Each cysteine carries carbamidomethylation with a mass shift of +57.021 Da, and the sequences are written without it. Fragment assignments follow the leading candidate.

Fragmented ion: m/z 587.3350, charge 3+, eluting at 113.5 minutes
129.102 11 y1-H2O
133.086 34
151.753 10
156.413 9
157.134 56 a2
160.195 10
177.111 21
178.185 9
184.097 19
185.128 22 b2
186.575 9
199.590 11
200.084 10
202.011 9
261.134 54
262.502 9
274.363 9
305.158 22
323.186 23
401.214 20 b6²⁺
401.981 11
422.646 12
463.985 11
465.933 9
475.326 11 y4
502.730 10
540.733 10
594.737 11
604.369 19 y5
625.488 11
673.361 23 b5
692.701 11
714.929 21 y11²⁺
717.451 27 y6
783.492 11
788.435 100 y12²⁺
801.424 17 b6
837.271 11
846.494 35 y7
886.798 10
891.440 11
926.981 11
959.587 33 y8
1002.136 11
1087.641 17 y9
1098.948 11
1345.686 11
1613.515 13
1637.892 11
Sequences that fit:
1) AIM(ox)K(succ)IQIELESLKK: very high, 99%
Formula: C78H138N18O25S
Bonds covered: 8 of 13
Species: Saccharomyces cerevisiae
Measured neutral mass: 1758.983 Da

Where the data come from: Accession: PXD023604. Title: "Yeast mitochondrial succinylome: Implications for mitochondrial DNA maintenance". Organism: Saccharomyces cerevisiae. Sample conditions: material: mitochondria (mitoplasts); genotype: wild type; extract: anti-succinyllysine enrichment. The protein sample was treated with trypsin for digestion. Fragmentation by HCD; spectra measured on LTQ Orbitrap Elite.